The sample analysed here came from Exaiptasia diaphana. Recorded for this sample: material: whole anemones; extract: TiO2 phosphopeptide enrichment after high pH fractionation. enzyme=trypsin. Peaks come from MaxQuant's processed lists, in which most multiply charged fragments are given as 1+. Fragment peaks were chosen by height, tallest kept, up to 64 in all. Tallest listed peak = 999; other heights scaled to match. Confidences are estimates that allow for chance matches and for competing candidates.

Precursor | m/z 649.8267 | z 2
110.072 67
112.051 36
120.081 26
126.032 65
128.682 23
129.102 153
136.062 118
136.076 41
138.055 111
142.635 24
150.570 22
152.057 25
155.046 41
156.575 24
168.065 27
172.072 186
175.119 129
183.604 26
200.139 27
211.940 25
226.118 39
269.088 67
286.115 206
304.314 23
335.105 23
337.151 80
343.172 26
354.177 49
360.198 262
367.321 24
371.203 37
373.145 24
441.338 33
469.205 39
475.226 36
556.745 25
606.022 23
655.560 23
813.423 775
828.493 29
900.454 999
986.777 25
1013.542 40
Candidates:
  GNNISPQIDNAR | 99%
Modifications: none
Formula: C52H87N19O20
Theoretical neutral mass: 1297.6375 Da
Explained intensity: 69%
Species: Exaiptasia diaphana
Measured neutral mass: 1297.639 Da
Ion assignments:
mz,ion
900.454,y(8)
813.423,y(7)
360.198,y(3)
286.115,b(3)
172.072,b(2)
175.119,y(1)
269.088,b(3)-17
155.046,b(2)-17
1013.542,y(9)
226.118,int(PQ)
469.205,b(5)-17
475.226,y(4)
343.172,y(3)-17